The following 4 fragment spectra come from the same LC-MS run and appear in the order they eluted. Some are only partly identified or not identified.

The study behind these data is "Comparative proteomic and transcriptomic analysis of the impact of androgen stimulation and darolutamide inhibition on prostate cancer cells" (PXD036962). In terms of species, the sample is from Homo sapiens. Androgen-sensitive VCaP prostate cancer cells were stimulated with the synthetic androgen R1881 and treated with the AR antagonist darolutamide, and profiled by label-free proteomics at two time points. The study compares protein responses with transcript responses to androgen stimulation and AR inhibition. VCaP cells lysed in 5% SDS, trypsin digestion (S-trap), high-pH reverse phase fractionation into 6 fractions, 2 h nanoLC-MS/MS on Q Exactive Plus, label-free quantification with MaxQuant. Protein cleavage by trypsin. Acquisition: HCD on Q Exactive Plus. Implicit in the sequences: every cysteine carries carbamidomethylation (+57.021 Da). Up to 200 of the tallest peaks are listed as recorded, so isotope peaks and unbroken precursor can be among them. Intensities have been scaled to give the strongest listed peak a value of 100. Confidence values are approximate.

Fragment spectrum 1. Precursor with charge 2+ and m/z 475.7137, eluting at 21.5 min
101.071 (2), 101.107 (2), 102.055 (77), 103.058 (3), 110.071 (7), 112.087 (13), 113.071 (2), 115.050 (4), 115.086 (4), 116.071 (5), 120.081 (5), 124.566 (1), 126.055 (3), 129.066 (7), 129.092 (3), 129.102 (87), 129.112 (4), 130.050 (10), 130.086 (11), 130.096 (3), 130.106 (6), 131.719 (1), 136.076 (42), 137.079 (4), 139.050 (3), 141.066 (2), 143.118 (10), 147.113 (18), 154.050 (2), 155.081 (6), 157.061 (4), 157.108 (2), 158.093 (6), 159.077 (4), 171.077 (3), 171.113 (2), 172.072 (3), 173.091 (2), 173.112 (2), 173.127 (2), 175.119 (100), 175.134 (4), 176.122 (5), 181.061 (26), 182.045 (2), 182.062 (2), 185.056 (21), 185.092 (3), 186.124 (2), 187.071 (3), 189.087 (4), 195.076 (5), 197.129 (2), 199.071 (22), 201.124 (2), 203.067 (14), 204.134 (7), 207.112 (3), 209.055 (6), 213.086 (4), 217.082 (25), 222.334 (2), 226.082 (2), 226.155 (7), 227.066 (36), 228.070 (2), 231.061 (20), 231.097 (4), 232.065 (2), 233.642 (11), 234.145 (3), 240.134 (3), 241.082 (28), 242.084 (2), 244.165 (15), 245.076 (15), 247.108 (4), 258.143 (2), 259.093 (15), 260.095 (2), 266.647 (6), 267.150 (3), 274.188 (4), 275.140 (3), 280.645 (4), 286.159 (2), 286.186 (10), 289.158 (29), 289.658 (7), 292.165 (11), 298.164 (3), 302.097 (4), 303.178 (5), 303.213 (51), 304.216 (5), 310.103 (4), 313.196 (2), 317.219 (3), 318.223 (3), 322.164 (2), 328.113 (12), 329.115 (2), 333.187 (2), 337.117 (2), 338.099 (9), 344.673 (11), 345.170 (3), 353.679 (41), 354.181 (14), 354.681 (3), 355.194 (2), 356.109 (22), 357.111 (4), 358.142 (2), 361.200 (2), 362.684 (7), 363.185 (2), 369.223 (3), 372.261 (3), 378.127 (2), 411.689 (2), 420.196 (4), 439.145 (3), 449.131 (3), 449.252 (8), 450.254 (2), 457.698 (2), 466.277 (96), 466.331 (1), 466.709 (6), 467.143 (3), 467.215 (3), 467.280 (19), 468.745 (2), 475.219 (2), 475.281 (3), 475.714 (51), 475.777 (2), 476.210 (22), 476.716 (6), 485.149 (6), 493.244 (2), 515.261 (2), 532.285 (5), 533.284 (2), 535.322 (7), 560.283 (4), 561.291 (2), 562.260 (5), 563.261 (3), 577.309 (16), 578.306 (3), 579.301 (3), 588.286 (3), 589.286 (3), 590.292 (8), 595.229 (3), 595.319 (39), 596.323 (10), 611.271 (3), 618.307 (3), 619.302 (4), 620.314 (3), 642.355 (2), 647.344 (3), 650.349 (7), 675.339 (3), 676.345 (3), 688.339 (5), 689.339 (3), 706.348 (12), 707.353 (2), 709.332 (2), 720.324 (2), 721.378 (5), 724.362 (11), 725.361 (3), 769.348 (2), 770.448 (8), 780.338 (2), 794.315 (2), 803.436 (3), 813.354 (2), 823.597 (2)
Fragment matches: 175.119 [y1 +R] | 303.213 [y2 +K] | 466.277 [y3 +Y] | 595.319 [y4 +E] | 298.164 [y4++] | 706.348 [y5 +E(-h2o)] | 353.679 [y5++] | 245.076 [b2 +ED] | 356.109 [b3 +E(-h2o)] | 485.149 [b4 +E] | 157.108 [y1-H2O] | 158.093 [y1-NH3] | 286.186 [y2-NH3] | 449.252 [y3-NH3] | 577.309 [y4-H2O] | 289.158 [y4-H2O++] | 688.339 [y5-H2O] | 344.673 [y5-H2O++] | 345.170 [y5-NH3++] | 227.066 [b2-H2O] | 338.099 [b3-H2O] | 467.143 [b4-H2O] | 102.055 [a1] | 217.082 [a2] | 328.113 [a3] | 466.709 [p-H2O++] | 475.714 [p++] | 213.086 [E(-h2o)E-CO internal] | 241.082 [E(-h2o)E internal] | 292.165 [YK internal] | 101.107 [Imm-K] | 112.087 [Imm-R-NH3] | 129.112 [Imm-R] | 136.076 [Imm-Y] | 103.058 [a1 iso1] | 137.079 [Imm-Y iso1] | 176.122 [y1 iso1] | 228.070 [b2-H2O iso1] | 242.084 [E(-h2o)E internal iso1] | 289.658 [y4-H2O++ iso1] | 304.216 [y2 iso1] | 329.115 [a3 iso1] | 354.181 [y5++ iso1] | 354.681 [y5++ iso2] | 357.111 [b3 iso1] | 450.254 [y3-NH3 iso1] | 467.215 [p-H2O++ iso1] | 596.323 [y4 iso1] | 689.339 [y5-H2O iso1] | 707.353 [y5 iso1]
Matches: {"EDE(-h2o)EYKR": 0.55, "E(-h2o)DEEYKR": 0.15, "ED(-h2o)EEYKR": 0.10, "EDEE(-h2o)YKR": 0.05}

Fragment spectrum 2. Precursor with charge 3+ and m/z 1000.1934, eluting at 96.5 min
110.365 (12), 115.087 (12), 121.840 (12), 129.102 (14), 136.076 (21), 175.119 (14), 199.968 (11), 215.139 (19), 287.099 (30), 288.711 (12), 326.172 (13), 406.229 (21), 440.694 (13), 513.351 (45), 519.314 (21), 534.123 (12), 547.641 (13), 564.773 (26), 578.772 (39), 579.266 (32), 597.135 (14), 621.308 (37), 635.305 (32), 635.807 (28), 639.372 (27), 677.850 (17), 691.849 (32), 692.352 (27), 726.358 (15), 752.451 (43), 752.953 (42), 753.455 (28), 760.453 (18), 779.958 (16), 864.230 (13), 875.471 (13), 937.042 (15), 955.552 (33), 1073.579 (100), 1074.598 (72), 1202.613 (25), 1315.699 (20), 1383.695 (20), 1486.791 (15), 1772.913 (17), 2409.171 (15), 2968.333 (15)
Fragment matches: none
Matches: not identified

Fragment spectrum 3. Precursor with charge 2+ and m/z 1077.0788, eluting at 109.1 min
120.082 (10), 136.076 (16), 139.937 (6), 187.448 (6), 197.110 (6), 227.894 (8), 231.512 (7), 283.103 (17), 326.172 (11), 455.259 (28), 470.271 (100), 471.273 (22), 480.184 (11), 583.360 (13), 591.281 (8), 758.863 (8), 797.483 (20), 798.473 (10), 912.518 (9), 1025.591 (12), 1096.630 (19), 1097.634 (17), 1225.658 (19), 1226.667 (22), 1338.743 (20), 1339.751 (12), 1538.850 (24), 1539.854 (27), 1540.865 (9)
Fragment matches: 470.271 [y4] | 583.360 [y5 +L] | 797.483 [y7 +TI] | 912.518 [y8 +D] | 1025.591 [y9 +L] | 1096.630 [y10 +A] | 1225.658 [y11 +E] | 1338.743 [y12 +L] | 1538.850 [y14 +SL] | 283.103 [b3-H2O] | 471.273 [y4 iso1] | 1097.634 [y10 iso1] | 1226.667 [y11 iso1] | 1339.751 [y12 iso1] | 1539.854 [y14 iso1] | 1540.865 [y14 iso2]
Matches: {"EGNASGVSLLEALDTILPPTR": 0.90}

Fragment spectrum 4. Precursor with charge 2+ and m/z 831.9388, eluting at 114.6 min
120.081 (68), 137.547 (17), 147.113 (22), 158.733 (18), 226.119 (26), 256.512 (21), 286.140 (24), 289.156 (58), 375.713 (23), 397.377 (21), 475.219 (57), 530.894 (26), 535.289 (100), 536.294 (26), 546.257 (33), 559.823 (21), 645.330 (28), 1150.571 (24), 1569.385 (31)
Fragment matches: 147.113 [y1 +K] | 535.289 [y4 +PQY] | 289.156 [b2 +(fo)-LF] | 475.219 [b4 +AD] | 546.257 [b5 +A] | 645.330 [b6 +V] | 226.119 [PQ internal] | 286.140 [DAV internal] | 120.081 [Imm-F] | 536.294 [y4 iso1]
Matches: {"(fo)-LFADAVQELLPQYK": 0.40}